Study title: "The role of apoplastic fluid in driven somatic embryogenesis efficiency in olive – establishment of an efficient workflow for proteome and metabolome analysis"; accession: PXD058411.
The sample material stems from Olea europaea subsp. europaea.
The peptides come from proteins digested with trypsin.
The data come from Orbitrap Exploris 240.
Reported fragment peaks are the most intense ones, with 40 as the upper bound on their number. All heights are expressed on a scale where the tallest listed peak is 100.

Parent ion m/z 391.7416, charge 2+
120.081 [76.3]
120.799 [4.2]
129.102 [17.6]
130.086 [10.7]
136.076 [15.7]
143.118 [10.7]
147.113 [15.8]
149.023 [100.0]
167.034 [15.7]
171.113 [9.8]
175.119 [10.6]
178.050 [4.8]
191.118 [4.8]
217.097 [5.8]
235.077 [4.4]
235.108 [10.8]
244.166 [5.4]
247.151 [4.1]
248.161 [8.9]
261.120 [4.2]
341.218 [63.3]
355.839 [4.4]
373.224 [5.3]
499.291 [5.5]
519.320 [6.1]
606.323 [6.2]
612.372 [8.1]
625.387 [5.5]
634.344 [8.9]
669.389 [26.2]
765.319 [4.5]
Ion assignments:
  147.11 y1
  244.17 y2
  499.29 y5
  612.37 y6
  669.39 y7
  171.11 b2
  341.22 b4
  129.10 y1-H2O
  130.09 y1-NH3
  143.12 a2
What it could be:
  IGIGTPPK (99%)
Mods: none | Elemental formula: C36H63N9O10 | Intensity explained: 36% | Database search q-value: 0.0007 | Residues whose order the peaks leave open: T5-P6